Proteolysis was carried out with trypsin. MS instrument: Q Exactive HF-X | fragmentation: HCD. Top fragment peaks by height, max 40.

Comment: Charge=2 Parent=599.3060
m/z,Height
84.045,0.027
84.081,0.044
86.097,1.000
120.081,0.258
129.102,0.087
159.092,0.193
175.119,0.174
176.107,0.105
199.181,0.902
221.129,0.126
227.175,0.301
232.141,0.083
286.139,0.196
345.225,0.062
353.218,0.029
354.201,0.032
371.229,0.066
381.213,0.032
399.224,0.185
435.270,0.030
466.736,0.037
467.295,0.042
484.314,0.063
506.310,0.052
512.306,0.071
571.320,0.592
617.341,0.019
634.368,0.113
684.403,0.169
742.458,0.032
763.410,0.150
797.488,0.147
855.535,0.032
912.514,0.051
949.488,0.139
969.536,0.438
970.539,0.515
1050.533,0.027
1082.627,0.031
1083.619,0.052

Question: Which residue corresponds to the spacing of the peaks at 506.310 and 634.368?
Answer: The residue matching the gap of 128.058 is glutamine (Q), residue mass 128.059.

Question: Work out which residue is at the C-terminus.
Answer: Arginine [R].

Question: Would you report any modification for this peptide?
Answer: No modification to report.

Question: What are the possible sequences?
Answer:
  FTWEQAFLR, probability 0.99

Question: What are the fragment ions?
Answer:
84.05 immonium E-18
86.10 immonium L/I
120.08 immonium F
159.09 immonium W
175.12 y1
221.13 a2
435.27 y3
466.74 y7-17^2
506.31 y4
617.34 y5-17
634.37 y5
763.41 y6
949.49 y7
1050.53 y8
Another precursor seems to contribute: LLGDLLPEAVR (2+, m/z 598.36): b2 227.18, y3 345.23, b4 399.22, b5 512.31, y5 571.32, y6 684.40, y7 797.49, y8 912.51, y9 969.54, y10 1082.63